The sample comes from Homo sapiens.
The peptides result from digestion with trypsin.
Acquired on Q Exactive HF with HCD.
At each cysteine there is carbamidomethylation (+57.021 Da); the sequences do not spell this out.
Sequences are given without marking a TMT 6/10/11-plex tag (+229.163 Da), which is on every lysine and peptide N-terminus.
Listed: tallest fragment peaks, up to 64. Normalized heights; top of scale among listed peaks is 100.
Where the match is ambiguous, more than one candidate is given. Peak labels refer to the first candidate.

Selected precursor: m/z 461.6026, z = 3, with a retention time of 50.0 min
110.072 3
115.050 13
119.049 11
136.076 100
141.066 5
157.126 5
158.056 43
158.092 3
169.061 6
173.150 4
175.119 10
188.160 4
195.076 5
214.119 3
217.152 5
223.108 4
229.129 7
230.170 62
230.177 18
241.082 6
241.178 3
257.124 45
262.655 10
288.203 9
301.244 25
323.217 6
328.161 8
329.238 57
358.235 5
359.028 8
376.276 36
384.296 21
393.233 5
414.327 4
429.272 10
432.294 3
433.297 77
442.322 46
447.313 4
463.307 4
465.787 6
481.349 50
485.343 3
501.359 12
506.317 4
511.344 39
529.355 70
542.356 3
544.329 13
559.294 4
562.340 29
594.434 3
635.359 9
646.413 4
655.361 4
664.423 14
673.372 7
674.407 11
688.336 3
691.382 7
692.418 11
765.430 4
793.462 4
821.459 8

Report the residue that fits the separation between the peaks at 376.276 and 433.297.
The residue matching the gap of 57.021 is glycine (G), residue mass 57.021.

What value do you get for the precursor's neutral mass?
1381.786 Da, which is the difference m/z − 1.00728 multiplied by 3.

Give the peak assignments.
376.28 [y1 +K] | 433.30 [y2 +G] | 217.15 [y2++] | 562.34 [y3 +E] | 691.38 [y4 +E] | 329.24 [b1 +V] | 442.32 [b2 +I] | 529.36 [b3 +S] | 692.42 [b4 +Y] | 821.46 [b5 +E] | 544.33 [y3-H2O] | 673.37 [y4-H2O] | 511.34 [b3-H2O] | 674.41 [b4-H2O] | 301.24 [a1] | 414.33 [a2] | 501.36 [a3] | 664.42 [a4] | 793.46 [a5] | 136.08 [immonium Y] | 230.17 [whole tag]

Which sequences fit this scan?
1) VISYEEGK | 99%